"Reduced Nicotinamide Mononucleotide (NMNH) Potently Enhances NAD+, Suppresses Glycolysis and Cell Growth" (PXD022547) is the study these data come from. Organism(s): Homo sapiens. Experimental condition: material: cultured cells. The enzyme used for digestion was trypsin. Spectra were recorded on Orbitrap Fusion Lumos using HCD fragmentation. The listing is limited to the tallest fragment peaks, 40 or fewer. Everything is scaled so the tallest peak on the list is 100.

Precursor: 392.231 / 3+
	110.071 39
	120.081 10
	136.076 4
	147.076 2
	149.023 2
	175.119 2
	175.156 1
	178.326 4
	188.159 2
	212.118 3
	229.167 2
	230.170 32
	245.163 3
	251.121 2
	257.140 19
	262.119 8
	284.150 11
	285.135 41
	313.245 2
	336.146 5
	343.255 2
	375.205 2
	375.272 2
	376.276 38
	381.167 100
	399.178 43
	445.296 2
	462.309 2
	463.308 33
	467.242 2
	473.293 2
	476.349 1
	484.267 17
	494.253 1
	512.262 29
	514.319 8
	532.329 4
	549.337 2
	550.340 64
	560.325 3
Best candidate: HFNLLSSK(tmt) (prob. 99%)
Mods: a TMT 6/10/11-plex tag on K8
Molecular formula: C51[13C]4H88N13[15N]O14
Explained intensity: 88%
Bonds covered: 6 of 7
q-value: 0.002
Protein: Protein HTATIP2 (HTATIP2, Q9BUP3)
Organism: Homo sapiens
Stretches of unproven order: H1-F2
Fragment assignments:
  110.071 imm. H
  120.081 imm. F
  230.170 intact tag
  257.140 a2
  262.119 FN internal
  285.135 b2
  375.205 FNL internal
  376.276 y1
  381.167 b3-18
  399.178 b3
  445.296 y2-18
  463.308 y2
  484.267 a4
  494.253 b4-18
  512.262 b4
  532.329 y3-18
  550.340 y3